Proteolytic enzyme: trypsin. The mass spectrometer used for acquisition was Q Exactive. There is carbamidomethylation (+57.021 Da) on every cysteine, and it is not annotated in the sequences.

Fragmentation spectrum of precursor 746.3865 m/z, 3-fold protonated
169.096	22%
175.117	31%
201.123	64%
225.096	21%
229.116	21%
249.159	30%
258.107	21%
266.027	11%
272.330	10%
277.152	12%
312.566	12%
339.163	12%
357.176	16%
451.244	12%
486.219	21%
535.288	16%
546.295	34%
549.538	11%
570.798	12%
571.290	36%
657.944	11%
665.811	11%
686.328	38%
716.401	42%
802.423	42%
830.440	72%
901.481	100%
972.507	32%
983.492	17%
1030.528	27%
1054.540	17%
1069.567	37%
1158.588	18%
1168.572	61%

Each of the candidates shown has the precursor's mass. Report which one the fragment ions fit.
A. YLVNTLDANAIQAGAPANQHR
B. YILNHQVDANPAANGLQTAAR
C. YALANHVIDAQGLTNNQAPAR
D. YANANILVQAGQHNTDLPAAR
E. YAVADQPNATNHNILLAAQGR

Select B (YILNHQVDANPAANGLQTAAR). Matched fragment ions of the b and y series: 2 for A, 13 for B, 1 for C, 1 for D and 1 for E.

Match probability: 0.90
Peak assignments: 169.096 -> int(PA), 175.117 -> y1, 249.159 -> a2, 277.152 -> b2, 451.244 -> y9 2+, 535.288 -> y11 2+, 546.295 -> y5, 716.401 -> y7, 830.440 -> y8, 901.481 -> y9, 972.507 -> y10, 983.492 -> b8, 1054.540 -> b9, 1069.567 -> y11, 1168.572 -> b10